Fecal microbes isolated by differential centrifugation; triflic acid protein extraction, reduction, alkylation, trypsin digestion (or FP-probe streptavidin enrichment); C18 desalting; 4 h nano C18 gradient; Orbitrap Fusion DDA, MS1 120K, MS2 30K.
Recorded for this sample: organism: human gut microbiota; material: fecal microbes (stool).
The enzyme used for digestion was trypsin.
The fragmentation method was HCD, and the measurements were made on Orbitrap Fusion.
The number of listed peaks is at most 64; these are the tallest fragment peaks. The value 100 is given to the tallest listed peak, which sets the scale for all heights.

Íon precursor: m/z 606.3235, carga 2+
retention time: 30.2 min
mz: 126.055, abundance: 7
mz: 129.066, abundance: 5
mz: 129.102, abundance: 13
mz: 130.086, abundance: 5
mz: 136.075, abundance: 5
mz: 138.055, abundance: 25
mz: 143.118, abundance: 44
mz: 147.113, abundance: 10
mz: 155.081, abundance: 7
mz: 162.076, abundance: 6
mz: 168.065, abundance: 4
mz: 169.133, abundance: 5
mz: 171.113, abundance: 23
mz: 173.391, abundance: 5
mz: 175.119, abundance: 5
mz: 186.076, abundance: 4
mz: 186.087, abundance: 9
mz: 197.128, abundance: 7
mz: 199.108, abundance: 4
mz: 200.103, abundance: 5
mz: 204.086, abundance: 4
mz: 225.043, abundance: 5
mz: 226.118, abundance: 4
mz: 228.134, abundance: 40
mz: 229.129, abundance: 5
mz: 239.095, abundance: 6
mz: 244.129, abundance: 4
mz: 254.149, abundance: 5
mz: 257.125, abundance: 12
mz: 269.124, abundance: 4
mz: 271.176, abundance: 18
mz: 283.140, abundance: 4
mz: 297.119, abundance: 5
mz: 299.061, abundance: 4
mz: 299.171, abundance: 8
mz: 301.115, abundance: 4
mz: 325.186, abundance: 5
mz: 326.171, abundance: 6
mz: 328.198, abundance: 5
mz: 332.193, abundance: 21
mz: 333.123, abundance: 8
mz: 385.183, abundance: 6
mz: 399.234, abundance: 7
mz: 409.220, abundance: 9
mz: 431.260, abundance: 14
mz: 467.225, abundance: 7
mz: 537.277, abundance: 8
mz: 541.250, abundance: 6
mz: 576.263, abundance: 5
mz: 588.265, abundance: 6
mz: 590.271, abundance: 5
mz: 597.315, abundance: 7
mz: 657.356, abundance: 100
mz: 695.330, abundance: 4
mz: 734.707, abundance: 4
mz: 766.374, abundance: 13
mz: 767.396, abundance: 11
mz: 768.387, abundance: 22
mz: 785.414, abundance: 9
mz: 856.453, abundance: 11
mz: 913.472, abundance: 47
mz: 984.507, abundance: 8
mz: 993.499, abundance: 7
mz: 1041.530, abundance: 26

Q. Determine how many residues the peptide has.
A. 13 amino acid residues.

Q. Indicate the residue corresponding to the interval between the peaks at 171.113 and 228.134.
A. The separation is 57.021, consistent with glycine (G) at residue mass 57.021.

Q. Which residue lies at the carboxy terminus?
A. Lysine, symbol K.

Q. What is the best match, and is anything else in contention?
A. GLGAGANPEIGQK (0.99)

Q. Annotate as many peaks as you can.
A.
  147.113 y1
  332.193 y3
  785.414 y7
  856.453 y8
  913.472 y9
  984.507 y10
  1041.530 y11
  171.113 b2
  228.134 b3
  299.171 b4
  129.102 y1-H2O
  130.086 y1-NH3
  768.387 y7-NH3
  409.220 b6-H2O
  143.118 a2
  271.176 a4
  597.315 parent-H2O^2
  129.066 int(GA)
  186.087 int(AN)
  200.103 int(AGA)
  257.125 int(GAGA)
  283.140 int(ANP)

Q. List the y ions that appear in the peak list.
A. y1, y3, y7, y8, y9, y10 and y11.

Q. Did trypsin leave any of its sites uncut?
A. No site was missed.

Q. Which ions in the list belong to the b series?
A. b2, b3 and b4.

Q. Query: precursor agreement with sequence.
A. That is an error of +1.5 ppm, since the calculated m/z is 606.3226.